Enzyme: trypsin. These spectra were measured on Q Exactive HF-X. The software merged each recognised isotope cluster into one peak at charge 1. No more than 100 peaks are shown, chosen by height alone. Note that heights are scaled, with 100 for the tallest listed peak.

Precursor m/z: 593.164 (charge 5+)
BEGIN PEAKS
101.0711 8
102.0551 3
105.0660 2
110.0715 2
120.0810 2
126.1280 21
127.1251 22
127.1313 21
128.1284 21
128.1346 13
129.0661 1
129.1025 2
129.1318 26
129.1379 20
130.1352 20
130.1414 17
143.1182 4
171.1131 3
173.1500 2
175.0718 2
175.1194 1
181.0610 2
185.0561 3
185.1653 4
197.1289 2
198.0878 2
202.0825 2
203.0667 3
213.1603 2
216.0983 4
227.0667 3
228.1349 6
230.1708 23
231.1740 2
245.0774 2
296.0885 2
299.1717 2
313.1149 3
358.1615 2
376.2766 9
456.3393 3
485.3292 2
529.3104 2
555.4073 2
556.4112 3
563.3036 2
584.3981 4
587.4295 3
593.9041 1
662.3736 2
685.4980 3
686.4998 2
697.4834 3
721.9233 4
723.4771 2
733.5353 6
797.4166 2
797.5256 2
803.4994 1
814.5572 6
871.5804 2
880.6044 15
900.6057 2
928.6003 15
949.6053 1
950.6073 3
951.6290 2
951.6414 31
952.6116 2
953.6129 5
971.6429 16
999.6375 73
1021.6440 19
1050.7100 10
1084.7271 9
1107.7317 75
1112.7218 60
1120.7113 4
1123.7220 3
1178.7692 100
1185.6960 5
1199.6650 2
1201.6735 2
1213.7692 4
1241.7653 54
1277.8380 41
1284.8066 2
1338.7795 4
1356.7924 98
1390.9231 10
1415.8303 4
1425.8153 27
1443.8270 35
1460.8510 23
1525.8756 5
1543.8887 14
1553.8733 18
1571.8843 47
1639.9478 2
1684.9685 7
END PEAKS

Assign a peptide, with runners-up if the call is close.
[TMT6plex]-K[TMT6plex]VQGGALEDSQLVAGVAFK[TMT6plex]K[TMT6plex], almost certain, 99%

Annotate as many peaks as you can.
ion	m/z
y(1)	376.2766
y(2)	733.5353
y(3)	880.6044
y(4)	951.6414
y(5)	1050.7100
y(6)	1107.7317
y(7)	1178.7692
y(8)	1277.8380
y(9)	1390.9231
b(1)	587.4295
b(3)	814.5572
b(4)	871.5804
b(5)	928.6003
b(6)	999.6375
b(7)	1112.7218
b(8)	1241.7653
b(9)	1356.7924
b(10)	1443.8270
b(11)	1571.8843
b(12)	1684.9685
b(3)-NH3	797.5256
b(9)-H2O	1338.7795
b(10)-H2O	1425.8153
b(11)-H2O	1553.8733
a(5)	900.6057
a(6)	971.6429
a(7)	1084.7271
a(8)	1213.7692
a(10)	1415.8303
a(11)	1543.8887
int(GA)	129.0661
int(VA-CO)	143.1182
int(VA)	171.1131
int(DS-CO)	175.0718
int(DS-H2O)	185.0561
int(LV-CO)	185.1653
int(SQ-H2O)	198.0878
int(DS)	203.0667
int(LV)	213.1603
int(SQ)	216.0983
int(ED-H2O)	227.0667
int(VQ)	228.1349
int(ED)	245.0774
int(GGAL)	299.1717
int(LED)	358.1615
Q immonium	101.0711
E immonium	102.0551
F immonium	120.0810
intact tag	230.1708
tag reporter	126.1280
tag reporter	127.1251
tag reporter	127.1313
tag reporter	128.1284
tag reporter	128.1346
tag reporter	129.1318
tag reporter	129.1379
tag reporter	130.1352
tag reporter	130.1414
intact tag iso1	231.1740

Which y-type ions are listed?
y1, y2, y3, y4, y5, y6, y7, y8 and y9.

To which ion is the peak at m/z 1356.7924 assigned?
m/z 1356.7924 represents b(9), namely the first 9 residues (KVQGGALED), charge 1+.

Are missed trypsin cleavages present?
missed=2; after K1 and K19.

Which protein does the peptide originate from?
T-complex protein 1 subunit eta (CCT7, Q99832), residues 199 to 218.